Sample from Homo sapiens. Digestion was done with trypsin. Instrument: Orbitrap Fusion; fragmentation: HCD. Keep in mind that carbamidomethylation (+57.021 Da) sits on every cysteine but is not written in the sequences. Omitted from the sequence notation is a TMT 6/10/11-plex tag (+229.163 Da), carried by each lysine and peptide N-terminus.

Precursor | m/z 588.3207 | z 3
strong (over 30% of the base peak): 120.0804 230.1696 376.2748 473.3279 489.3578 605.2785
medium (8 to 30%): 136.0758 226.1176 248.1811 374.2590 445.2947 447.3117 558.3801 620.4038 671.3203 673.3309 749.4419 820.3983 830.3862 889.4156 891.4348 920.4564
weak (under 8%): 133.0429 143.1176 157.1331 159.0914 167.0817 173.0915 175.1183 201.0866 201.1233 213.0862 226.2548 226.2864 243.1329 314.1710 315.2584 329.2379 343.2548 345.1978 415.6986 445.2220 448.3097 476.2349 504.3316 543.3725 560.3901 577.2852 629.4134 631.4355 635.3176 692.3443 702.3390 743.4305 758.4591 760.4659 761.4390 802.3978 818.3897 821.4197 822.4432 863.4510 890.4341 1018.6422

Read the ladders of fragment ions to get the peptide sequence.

The 3+ precursor at m/z 588.3207 corresponds to a neutral mass of 1761.940 Da.

y series, reading in from the C-terminus, initial value water plus a proton (19.018):
y1 376.2748: +357.2570 = K(+229.16)
y2 489.3578: +113.0830 = L/I
y3 620.4038: +131.0460 = M
y4 749.4419: +129.0381 = E
Mass difference, last y ion to MH+: 1013.51 = unidentified residues

From a start of one proton (1.007), the b ions read from the N-terminal end:
b1 345.1978: +344.1905 = D with the terminal +229.16
b2 476.2349: +131.0371 = M
b3 605.2785: +129.0436 = E
b4 702.3390: +97.0605 = P
b5 830.3862: +128.0472 = Q

Between the cleavages of b 830.3862 and y 749.4419, by the precursor mass: 184.13 = possibly A + L/I (order not shown)

From these steps alone: DMEPQ{184.13}EMLK. L stands for leucine or isoleucine, which have the same mass.

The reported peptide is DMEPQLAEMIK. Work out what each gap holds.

Gap 184.13 -> LA (184.121)
The peptide's calculated mass is 1761.941 Da.

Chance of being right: 99%
Fragment matches: whole tag (230.1696) | LAE internal (314.1710) | b1 (345.1978) | y1 (376.2748) | b2 (476.2349) | y2 (489.3578) | a3 (577.2852) | b3 (605.2785) | y3 (620.4038) | b4 (702.3390) | y4 (749.4419) | a5 (802.3978) | b5 (830.3862)